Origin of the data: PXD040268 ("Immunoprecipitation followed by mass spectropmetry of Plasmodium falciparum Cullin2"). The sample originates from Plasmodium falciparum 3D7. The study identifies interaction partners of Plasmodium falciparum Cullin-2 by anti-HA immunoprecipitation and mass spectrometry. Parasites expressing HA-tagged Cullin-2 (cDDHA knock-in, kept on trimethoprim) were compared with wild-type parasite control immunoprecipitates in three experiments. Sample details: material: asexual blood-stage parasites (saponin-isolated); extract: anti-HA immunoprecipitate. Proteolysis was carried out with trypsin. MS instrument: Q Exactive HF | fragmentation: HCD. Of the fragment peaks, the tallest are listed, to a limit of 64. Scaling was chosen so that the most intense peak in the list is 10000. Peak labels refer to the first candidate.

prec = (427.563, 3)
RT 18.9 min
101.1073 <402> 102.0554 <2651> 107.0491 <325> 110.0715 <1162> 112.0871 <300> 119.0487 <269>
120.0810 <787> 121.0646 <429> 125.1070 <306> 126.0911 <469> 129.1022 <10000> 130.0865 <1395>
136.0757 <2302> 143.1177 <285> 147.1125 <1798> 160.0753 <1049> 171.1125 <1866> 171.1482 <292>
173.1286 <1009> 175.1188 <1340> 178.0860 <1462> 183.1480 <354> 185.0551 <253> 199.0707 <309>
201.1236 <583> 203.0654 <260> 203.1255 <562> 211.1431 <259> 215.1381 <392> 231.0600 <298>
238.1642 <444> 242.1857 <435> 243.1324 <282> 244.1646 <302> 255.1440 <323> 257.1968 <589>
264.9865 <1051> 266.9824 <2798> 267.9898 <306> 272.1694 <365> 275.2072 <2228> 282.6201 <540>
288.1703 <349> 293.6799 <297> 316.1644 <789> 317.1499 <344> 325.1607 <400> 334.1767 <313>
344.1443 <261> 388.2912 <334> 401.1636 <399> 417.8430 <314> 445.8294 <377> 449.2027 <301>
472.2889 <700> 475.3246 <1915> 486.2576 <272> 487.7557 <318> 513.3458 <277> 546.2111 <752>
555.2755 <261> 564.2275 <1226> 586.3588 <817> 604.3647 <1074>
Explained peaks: 147.1125: y1 +K, 275.2072: y2 +K, 388.2912: y3 +I, 475.3246: y4 +S, 238.1642: y4 2+, 604.3647: y5 +E, 334.1767: b2 +[+42.0106]-YK, 449.2027: b3 +D, 564.2275: b4 +D, 282.6201: b4 2+, 129.1022: y1-H2O, 130.0865: y1-NH3, 257.1968: y2-H2O, 586.3588: y5-H2O, 293.6799: y5-H2O 2+, 316.1644: b2-H2O, 317.1499: b2-NH3, 546.2111: b4-H2O, 178.0860: a1, 344.1443: internal DDL, 101.1073: immonium K, 102.0554: immonium E, 136.0757: immonium Y
Peptide: [+42.0106]-YKDDLESIKK
Chance of being right: 90%
Modified residues: acetylation on the N-terminus | Elemental formula: C57H93N13O20 | Monoisotopic mass: 1279.6660 Da | Precursor neutral mass: 1279.667 Da